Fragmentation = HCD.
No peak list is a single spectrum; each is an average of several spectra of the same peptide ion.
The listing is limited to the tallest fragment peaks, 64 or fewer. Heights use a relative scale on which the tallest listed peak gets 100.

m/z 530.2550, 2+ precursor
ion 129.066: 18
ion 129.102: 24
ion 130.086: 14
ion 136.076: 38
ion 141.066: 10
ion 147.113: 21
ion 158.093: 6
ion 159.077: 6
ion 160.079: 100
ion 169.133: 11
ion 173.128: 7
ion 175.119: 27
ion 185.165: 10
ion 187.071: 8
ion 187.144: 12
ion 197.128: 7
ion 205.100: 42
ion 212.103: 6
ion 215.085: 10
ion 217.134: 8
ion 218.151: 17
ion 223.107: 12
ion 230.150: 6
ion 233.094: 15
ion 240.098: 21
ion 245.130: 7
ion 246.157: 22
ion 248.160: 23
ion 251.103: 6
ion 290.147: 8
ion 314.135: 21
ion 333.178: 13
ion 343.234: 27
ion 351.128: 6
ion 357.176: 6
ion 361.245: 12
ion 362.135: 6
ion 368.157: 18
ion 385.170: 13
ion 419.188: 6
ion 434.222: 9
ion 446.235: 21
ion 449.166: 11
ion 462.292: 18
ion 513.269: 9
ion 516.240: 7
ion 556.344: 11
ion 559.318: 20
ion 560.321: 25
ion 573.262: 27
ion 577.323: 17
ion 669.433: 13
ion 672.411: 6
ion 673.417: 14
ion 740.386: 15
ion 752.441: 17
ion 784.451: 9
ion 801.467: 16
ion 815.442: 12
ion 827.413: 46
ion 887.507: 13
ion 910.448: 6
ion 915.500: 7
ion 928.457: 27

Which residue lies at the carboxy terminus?
Lysine, K.

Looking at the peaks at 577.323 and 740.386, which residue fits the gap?
Taking the difference yields 163.063, in agreement with tyrosine (Y), residue mass 163.063.

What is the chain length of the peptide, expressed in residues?
The peptide is 9 residues long.

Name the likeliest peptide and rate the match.
MTSYDTLTK, confident

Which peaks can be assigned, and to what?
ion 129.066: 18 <?>
ion 129.102: 24 <y1-H2O+>
ion 130.086: 14 <y1-NH3+>
ion 136.076: 38 <Y immonium>
ion 141.066: 10 <?>
ion 147.113: 21 <y1+>
ion 158.093: 6 <?>
ion 159.077: 6 <?>
ion 160.079: 100 <?>
ion 169.133: 11 <?>
ion 173.128: 7 <?>
ion 175.119: 27 <?>
ion 185.165: 10 <?>
ion 187.071: 8 <?>
ion 187.144: 12 <?>
ion 197.128: 7 <?>
ion 205.100: 42 <a2+>
ion 212.103: 6 <?>
ion 215.085: 10 <b2-H2O+>
ion 217.134: 8 <?>
ion 218.151: 17 <?>
ion 223.107: 12 <?>
ion 230.150: 6 <y2-H2O+>
ion 233.094: 15 <b2+>
ion 240.098: 21 <?>
ion 245.130: 7 <?>
ion 246.157: 22 <?>
ion 248.160: 23 <y2+>
ion 251.103: 6 <?>
ion 290.147: 8 <?>
ion 314.135: 21 <?>
ion 333.178: 13 <?>
ion 343.234: 27 <y3-H2O+>
ion 351.128: 6 <?>
ion 357.176: 6 <?>
ion 361.245: 12 <y3+>
ion 362.135: 6 <?>
ion 368.157: 18 <?>
ion 385.170: 13 <?>
ion 419.188: 6 <?>
ion 434.222: 9 <?>
ion 446.235: 21 <?>
ion 449.166: 11 <?>
ion 462.292: 18 <y4+>
ion 513.269: 9 <?>
ion 516.240: 7 <?>
ion 556.344: 11 <?>
ion 559.318: 20 <?>
ion 560.321: 25 <?>
ion 573.262: 27 <?>
ion 577.323: 17 <y5+>
ion 669.433: 13 <?>
ion 672.411: 6 <?>
ion 673.417: 14 <?>
ion 740.386: 15 <y6+>
ion 752.441: 17 <?>
ion 784.451: 9 <?>
ion 801.467: 16 <?>
ion 815.442: 12 <?>
ion 827.413: 46 <y7+>
ion 887.507: 13 <?>
ion 910.448: 6 <y8-H2O+>
ion 915.500: 7 <?>
ion 928.457: 27 <y8+>

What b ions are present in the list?
b2.

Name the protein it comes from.
Probable hydrolase YcaC (ycaC, P21367), residues 198 to 206.

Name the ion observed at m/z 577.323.
The identity of the m/z 577.323 peak is y5+: the last 5 residues (DTLTK), charge 1+.

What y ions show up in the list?
y1, y2, y3, y4, y5, y6, y7 and y8.